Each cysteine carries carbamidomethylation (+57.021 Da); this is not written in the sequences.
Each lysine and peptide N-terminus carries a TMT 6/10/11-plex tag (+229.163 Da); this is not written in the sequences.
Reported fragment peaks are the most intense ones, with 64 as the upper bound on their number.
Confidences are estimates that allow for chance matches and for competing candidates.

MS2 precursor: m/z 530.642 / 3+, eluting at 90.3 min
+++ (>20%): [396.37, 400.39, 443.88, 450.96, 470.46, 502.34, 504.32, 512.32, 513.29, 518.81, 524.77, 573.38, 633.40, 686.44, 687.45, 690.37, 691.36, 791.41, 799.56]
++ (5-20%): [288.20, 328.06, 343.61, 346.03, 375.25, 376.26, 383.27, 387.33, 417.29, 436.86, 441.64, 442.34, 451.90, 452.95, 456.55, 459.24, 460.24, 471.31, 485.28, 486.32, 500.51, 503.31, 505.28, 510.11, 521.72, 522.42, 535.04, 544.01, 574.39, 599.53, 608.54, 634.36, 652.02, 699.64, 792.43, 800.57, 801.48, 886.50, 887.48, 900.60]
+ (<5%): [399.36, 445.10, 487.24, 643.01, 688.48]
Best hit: LVMLLTGEESIR [99%]
Theoretical neutral mass: 1588.9061 Da
Cleavages seen: 9 of 11
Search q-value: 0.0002
Measured neutral mass: 1588.904 Da
Residues whose order the peaks leave open: L1-V2, I11-R12
Peak labels:
ion	m/z
y2	288.20
y6 2+	346.03
y3	375.25
y7-H2O 2+	387.33
y7 2+	396.37
b2	442.34
b6 2+	450.96
y8 2+	452.95
b7-H2O 2+	470.46
y4	504.32
y4 13C	505.28
parent-H2O 3+	524.77
b8-H2O 2+	535.04
b8 2+	544.01
b3	573.38
b3 13C	574.39
b9-H2O 2+	599.53
b9 2+	608.54
y5	633.40
y5 13C	634.36
b10-H2O 2+	643.01
b10 2+	652.02
b4	686.44
b4 13C	687.45
y6	690.37
y6 13C	691.36
b11-H2O 2+	699.64
y7	791.41
y7 13C	792.43
b5	799.56
b5 13C	800.57
y8-H2O	886.50
y8-H2O 13C	887.48
b6	900.60

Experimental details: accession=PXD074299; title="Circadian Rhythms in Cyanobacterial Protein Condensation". Species: Synechococcus elongatus PCC 7942 = FACHB-805. Pellet and supernatant proteins chloroform-methanol extracted, trypsin digested, TMT labelled and fractionated; nano C18 Reprosil column, 180 min ACN gradient, Orbitrap Fusion Lumos DDA top20 HCD. Sample details: strain: PCC 7942; time: dawn; extract: soluble supernatant fraction. The peptides come from proteins digested with trypsin. The spectra come from Orbitrap Fusion Lumos, and fragmentation was by CID. Fragments were measured at unit resolution, so match them within 0.5 m/z.